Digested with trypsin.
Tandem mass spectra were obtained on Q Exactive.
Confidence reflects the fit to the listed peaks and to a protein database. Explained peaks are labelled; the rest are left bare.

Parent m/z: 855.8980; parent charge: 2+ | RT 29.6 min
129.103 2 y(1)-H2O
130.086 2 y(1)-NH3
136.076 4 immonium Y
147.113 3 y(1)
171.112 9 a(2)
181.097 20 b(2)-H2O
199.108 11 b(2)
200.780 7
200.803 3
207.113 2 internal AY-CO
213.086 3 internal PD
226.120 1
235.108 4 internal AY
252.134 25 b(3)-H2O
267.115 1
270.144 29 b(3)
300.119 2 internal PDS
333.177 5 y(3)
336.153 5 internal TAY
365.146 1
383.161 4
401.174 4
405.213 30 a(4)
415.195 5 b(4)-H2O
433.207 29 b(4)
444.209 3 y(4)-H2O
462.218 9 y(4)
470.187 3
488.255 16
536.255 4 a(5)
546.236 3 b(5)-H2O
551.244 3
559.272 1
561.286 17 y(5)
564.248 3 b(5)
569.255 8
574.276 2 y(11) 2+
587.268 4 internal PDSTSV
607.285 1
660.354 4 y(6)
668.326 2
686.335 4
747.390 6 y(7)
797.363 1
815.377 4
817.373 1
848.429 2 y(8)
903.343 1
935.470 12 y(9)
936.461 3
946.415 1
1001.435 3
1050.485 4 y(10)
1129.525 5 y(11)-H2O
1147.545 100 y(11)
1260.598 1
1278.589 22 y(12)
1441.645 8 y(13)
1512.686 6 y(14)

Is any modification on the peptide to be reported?
None.

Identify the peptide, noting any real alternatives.
PTAYMPDSTSVVEGEK (confidence 99%)

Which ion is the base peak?
The ion y(11) gives the peak at m/z 1147.545; it corresponds to the last 11 residues (PDSTSVVEGEK), charge 1+.

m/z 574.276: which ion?
The peak at m/z 574.276 comes from y(11) 2+, that is, the last 11 residues (PDSTSVVEGEK), charge 2+.